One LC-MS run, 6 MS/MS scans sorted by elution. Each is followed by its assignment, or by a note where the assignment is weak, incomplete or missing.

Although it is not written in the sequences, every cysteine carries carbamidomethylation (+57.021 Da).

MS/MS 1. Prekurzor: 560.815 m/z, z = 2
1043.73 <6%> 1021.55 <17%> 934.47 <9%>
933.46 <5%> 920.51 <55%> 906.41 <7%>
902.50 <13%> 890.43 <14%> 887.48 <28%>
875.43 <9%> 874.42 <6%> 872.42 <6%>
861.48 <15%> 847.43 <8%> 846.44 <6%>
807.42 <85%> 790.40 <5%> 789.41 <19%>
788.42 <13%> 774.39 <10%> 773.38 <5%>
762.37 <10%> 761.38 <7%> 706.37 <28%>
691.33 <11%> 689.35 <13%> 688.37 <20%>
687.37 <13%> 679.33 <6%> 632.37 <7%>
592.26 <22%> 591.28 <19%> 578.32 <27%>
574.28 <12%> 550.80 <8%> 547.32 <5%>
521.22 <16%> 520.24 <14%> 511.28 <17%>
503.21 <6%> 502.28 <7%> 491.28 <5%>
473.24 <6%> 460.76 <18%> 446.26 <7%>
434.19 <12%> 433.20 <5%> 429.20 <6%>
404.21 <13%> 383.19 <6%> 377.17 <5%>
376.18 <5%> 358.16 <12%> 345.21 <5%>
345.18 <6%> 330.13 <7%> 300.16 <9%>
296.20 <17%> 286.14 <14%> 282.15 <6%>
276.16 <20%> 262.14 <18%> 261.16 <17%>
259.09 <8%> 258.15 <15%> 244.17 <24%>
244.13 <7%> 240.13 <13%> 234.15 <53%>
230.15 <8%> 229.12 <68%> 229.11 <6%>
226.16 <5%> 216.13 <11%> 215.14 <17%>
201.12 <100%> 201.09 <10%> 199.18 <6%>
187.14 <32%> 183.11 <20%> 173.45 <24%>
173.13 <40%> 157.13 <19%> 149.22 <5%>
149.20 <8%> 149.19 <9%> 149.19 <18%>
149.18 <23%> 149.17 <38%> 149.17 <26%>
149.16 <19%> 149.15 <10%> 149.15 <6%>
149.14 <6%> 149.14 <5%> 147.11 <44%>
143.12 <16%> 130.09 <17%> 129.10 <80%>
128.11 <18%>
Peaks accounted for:
mz,ion
147.11,y1
234.15,y2
491.28,y4
578.32,y5
706.37,y6
807.42,y7
404.21,y7^2+
920.51,y8
460.76,y8^2+
1021.55,y9
511.28,y9^2+
201.12,b2
887.48,b8
129.10,y1-H2O
130.09,y1-NH3
216.13,y2-H2O
688.37,y6-H2O
689.35,y6-NH3
345.18,y6-NH3^2+
789.41,y7-H2O
790.40,y7-NH3
902.50,y8-H2O
502.28,y9-H2O^2+
183.11,b2-H2O
296.20,b3-H2O
173.13,a2
187.14,int TL-CO
215.14,int TL
230.15,int SK(+14.02)
258.15,int K(+14.02)D
473.24,int QSK(+14.02)D
First choice: VTLTQSK(+14.02)DSK - uncertain; VTLTQSKD(+14.02)SK - outside chance
The peaks do not settle the modification site.
Neutral mass: 1119.615 Da

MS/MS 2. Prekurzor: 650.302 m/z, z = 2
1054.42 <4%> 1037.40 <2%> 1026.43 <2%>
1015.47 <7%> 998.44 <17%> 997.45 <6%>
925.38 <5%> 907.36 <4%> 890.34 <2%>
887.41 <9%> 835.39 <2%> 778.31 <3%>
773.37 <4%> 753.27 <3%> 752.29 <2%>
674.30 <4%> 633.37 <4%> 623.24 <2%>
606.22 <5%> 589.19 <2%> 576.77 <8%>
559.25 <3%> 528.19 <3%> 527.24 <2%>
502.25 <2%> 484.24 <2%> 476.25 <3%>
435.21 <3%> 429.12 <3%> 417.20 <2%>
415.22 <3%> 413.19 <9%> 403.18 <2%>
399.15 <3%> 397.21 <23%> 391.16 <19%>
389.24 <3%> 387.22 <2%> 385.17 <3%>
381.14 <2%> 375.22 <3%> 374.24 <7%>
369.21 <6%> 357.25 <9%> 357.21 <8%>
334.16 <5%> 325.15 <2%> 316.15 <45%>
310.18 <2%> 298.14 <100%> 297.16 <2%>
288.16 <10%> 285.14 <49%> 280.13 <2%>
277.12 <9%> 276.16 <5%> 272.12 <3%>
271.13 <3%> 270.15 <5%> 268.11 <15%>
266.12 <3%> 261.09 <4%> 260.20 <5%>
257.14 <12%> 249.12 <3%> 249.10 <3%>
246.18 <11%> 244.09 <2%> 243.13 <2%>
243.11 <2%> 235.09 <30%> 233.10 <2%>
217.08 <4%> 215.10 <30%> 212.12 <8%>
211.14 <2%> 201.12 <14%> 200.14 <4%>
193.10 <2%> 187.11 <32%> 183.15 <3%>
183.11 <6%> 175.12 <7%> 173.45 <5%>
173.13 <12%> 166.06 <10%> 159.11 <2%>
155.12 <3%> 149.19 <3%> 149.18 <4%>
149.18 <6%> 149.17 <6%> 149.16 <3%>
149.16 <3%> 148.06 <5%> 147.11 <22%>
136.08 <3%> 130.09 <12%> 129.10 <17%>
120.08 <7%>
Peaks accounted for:
mz,ion
147.11,y1
246.18,y2
375.22,y3
674.30,y6
773.37,y7
887.41,y8
1015.47,y9
576.77,y10^2+
285.14,b2
413.19,b3
527.24,b4
925.38,b8
1054.42,b9
129.10,y1-H2O
130.09,y1-NH3
357.21,y3-H2O
997.45,y9-H2O
998.44,y9-NH3
1037.40,b9-NH3
257.14,a2
1026.43,a9
399.15,int VN(-17.03)SD
429.12,int N(-17.03)SDE
120.08,imm(F)
First choice: FHQNVN(-17.03)SDEVK - favoured
Neutral mass: 1298.589 Da

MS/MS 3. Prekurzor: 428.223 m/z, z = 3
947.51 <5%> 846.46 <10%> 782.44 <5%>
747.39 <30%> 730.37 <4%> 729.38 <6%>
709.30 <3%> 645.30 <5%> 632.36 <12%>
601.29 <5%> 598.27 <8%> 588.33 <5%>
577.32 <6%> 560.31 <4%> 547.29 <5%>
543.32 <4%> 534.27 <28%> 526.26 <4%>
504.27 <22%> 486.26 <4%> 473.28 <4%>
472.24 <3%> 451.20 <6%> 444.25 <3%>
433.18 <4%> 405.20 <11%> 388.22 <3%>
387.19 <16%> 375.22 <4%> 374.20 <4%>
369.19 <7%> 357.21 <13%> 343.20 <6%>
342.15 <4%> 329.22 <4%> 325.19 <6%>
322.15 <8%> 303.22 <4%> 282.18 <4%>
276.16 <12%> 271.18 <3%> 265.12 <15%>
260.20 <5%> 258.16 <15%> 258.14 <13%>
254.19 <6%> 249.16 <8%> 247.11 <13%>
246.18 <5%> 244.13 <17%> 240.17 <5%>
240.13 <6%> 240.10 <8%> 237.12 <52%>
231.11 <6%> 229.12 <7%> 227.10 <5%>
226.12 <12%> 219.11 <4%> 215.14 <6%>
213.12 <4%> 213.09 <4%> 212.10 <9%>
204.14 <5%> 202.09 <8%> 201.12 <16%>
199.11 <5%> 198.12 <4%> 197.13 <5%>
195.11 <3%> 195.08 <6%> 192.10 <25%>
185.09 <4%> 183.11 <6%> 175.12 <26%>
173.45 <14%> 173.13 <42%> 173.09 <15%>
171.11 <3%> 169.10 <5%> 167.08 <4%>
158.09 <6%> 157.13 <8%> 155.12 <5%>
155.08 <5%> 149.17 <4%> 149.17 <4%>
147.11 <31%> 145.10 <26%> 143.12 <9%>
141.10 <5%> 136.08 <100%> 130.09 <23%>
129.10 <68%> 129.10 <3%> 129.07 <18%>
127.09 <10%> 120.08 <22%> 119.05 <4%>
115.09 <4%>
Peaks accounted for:
mz,ion
147.11,y1
276.16,y2
405.20,y3
504.27,y4
632.36,y5
747.39,y6
374.20,y6^2+
846.46,y7
947.51,y8
173.09,b2
129.10,y1-H2O
130.09,y1-NH3
258.14,y2-H2O
387.19,y3-H2O
486.26,y4-H2O
729.38,y6-H2O
730.37,y6-NH3
155.08,b2-H2O
145.10,a2
343.20,int VN(+0.98)K
357.21,int KVE
444.25,int TVN(+0.98)K
472.24,int N(+0.98)KVE
136.08,imm(Y)
First choice: ATYTVN(+0.98)KVEEK - secure
Formula: C56H91N13O21
Calculated monoisotopic mass: 1281.6452 Da
Neutral mass: 1281.647 Da

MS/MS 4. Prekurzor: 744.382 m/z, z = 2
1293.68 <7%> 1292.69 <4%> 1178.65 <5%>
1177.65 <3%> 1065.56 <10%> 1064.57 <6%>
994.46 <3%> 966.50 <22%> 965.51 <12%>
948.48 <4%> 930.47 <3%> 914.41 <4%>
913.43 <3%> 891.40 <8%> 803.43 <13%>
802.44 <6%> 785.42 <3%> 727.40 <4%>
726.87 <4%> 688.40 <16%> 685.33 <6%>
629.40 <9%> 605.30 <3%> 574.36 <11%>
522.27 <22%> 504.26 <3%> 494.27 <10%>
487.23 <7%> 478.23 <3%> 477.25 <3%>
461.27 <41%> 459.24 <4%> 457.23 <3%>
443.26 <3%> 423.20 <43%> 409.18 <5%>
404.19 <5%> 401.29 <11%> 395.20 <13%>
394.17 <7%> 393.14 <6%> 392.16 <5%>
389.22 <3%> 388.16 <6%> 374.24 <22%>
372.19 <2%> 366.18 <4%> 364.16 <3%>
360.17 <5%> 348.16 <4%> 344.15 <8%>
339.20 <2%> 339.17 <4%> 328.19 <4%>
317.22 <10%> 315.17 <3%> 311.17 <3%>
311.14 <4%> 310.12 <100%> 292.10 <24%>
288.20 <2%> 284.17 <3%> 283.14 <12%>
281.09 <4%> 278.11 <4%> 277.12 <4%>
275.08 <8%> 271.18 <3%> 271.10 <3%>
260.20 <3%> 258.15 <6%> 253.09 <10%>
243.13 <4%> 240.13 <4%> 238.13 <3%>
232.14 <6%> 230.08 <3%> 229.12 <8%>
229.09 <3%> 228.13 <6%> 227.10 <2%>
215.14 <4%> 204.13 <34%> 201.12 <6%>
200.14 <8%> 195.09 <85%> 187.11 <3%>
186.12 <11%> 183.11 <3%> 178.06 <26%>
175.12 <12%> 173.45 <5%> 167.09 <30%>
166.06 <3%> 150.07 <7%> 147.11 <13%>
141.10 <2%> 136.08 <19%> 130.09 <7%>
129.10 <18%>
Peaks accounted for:
mz,ion
147.11,y1
204.13,y2
317.22,y3
374.24,y4
461.27,y5
574.36,y6
688.40,y7
803.43,y8
966.50,y9
1065.56,y10
1178.65,y11
1293.68,y12
195.09,b2
310.12,b3
423.20,b4
522.27,b5
685.33,b6
129.10,y1-H2O
130.09,y1-NH3
186.12,y2-H2O
187.11,y2-NH3
443.26,y5-H2O
785.42,y8-H2O
948.48,y9-H2O
292.10,b3-H2O
504.26,b5-H2O
167.09,a2
395.20,a4
494.27,a5
183.11,int IS-H2O
200.14,int NI-CO
201.12,int IS
228.13,int NI
229.12,int DL
230.08,int N(+0.98)N
240.13,int ISG-H2O
253.09,int HD
258.15,int ISG
315.17,int NIS
328.19,int DLV
366.18,int HDL
372.19,int NISG
393.14,int YN(+0.98)N
136.08,imm(Y)
First choice: GHDLVYN(+0.98)NISGLGK - probable
Formula: C65H102N18O22
Calculated monoisotopic mass: 1486.7416 Da
Neutral mass: 1486.749 Da

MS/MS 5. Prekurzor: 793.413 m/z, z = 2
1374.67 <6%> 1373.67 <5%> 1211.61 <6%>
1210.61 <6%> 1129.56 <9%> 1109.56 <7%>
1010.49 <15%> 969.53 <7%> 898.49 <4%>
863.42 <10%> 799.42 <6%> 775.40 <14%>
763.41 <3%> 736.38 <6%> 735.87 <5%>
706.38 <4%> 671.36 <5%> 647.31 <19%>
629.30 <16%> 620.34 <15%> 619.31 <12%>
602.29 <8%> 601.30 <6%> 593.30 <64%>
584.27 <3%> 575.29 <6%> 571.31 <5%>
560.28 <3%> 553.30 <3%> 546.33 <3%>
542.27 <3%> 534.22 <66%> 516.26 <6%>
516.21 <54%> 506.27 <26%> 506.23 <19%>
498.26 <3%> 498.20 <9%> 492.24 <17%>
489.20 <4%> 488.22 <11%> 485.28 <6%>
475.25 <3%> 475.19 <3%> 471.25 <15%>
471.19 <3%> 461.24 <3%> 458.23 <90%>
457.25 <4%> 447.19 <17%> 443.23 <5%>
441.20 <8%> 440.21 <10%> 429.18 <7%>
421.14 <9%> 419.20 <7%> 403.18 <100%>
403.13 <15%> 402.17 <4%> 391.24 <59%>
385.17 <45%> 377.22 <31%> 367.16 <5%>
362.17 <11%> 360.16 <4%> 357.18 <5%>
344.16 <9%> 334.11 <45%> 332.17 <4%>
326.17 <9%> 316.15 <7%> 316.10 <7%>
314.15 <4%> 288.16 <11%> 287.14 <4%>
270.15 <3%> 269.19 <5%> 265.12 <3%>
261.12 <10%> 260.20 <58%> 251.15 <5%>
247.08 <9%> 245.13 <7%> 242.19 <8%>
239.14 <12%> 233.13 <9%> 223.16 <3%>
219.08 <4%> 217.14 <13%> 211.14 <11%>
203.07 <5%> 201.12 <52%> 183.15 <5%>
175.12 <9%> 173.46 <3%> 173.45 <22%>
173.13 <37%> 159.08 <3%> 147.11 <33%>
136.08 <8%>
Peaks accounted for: no ion series assigned
First choice: no peptide assigned
Neutral mass: 1584.811 Da

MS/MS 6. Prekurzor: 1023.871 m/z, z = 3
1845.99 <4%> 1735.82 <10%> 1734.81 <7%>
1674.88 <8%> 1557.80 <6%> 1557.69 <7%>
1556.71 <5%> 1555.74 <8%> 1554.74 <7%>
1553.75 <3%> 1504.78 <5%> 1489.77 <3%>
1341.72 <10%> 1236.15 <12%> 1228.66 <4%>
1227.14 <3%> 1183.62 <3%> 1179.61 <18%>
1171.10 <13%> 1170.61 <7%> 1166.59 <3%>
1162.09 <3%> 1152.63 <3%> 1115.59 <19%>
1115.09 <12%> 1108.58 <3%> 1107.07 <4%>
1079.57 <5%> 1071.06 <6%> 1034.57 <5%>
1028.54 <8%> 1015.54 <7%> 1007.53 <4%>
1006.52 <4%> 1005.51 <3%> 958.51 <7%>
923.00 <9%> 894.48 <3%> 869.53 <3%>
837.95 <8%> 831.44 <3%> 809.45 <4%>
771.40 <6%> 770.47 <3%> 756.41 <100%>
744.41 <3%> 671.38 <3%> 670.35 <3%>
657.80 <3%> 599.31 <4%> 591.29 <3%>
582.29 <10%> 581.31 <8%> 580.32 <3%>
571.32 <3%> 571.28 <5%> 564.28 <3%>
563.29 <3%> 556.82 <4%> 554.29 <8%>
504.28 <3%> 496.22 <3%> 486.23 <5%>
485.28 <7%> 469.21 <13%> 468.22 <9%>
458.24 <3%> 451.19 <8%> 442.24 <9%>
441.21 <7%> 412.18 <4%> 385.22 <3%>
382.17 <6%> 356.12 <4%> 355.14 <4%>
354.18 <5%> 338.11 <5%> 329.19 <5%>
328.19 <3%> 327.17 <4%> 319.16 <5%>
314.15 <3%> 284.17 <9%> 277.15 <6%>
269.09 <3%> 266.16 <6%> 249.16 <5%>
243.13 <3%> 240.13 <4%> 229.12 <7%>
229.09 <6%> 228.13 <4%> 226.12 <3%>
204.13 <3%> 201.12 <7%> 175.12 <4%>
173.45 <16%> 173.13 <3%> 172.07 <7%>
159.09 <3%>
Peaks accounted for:
mz,ion
284.17,y2
385.22,y3
442.24,y4
571.28,y5
670.35,y6
771.40,y7
1028.54,y10
1341.72,y13
1504.78,y14
1674.88,y16
837.95,y16^2+
894.48,y17^2+
923.00,y18^2+
958.51,y19^2+
1015.54,y20^2+
1079.57,y21^2+
1115.09,y22^2+
1179.61,y23^2+
1236.15,y24^2+
201.12,b2
486.23,b6
599.31,b7
266.16,y2-H2O
327.17,y6-NH3^2+
1152.63,y11-H2O
1071.06,y21-NH3^2+
1170.61,y23-H2O^2+
1171.10,y23-NH3^2+
1227.14,y24-H2O^2+
240.13,b3-H2O
354.18,b4-H2O
412.18,b5-NH3
468.22,b6-H2O
469.21,b6-NH3
581.31,b7-H2O
582.29,b7-NH3
173.13,a2
458.24,a6
571.32,a7
228.13,int GGL
229.09,int GNG
314.15,int AQN
1115.59,y22^2+ isotope
First choice: LSGNGGLIEAQNAGIGLYGNK(+14.02)GTVTVEGTHK - probable
Formula: C132H217N39O45
Calculated monoisotopic mass: 3068.5891 Da
Neutral mass: 3068.591 Da

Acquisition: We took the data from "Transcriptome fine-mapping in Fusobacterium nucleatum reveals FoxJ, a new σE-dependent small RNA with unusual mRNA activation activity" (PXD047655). The sample under study is from Fusobacterium nucleatum subsp. nucleatum ATCC 23726. Gel band excision with in-gel trypsin digestion, or reduction/alkylation, acetone precipitation, Lys-C/trypsin digestion of total protein; nanoLC-MS/MS on Orbitrap Fusion ETD with EASY-nLC 1000; MaxQuant label-free quantification. Conditions of this sample: strain: ATCC 23726; material: cells; genome: NZ_CP028109.1. Peptides were generated by digestion with trypsin. Instrument: Orbitrap Fusion (fragmentation by HCD).